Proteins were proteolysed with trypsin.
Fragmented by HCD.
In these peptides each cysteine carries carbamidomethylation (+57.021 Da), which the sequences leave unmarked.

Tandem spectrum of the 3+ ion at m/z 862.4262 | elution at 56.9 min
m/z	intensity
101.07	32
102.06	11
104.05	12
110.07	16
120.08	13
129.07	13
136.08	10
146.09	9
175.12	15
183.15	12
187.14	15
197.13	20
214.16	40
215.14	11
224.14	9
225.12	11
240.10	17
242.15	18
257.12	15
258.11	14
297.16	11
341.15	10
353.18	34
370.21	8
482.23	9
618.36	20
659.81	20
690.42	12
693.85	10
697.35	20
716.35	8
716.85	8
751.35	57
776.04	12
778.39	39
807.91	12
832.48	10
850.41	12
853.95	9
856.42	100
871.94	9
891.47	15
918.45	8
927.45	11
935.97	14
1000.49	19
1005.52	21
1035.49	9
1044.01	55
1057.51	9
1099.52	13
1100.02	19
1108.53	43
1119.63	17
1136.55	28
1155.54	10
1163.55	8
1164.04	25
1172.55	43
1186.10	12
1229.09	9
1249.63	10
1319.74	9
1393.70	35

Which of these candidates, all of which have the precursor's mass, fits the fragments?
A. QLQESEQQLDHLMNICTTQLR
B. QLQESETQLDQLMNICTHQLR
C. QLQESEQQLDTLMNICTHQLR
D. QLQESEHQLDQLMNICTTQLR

Candidate A. b and y ions matched: 18 for A, 10 for B, 13 for C and 15 for D.

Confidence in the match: 0.99
Annotated peaks: 175.12 = y1 +R, 618.36 = y5, 778.39 = y6 +C, 891.47 = y7 +I, 1005.52 = y8 +N, 1136.55 = y9 +M, 1249.63 = y10 +L, 693.85 = y11(2+) +H, 807.91 = y13(2+) +LD, 871.94 = y14(2+) +Q, 935.97 = y15(2+) +Q, 1000.49 = y16(2+) +E, 1044.01 = y17(2+) +S, 1108.53 = y18(2+) +E, 1172.55 = y19(2+) +Q, 1229.09 = y20(2+) +L, 242.15 = b2 +QL, 370.21 = b3 +Q, 927.45 = y15-NH3(2+), 1035.49 = y17-NH3(2+), 1099.52 = y18-H2O(2+), 1100.02 = y18-NH3(2+), 1163.55 = y19-H2O(2+), 1164.04 = y19-NH3(2+), 224.14 = b2-H2O, 225.12 = b2-NH3, 353.18 = b3-NH3, 482.23 = b4-NH3, 659.81 = b11-H2O(2+), 716.35 = b12-H2O(2+), 101.07 = a1, 214.16 = a2, 856.42 = precursor-H2O(3+), 240.10 = QE-H2O internal, 257.12 = QQ internal, 258.11 = QE internal, 102.06 = imm(E), 104.05 = imm(M), 110.07 = imm(H), 716.85 = b12-H2O(2+) M+1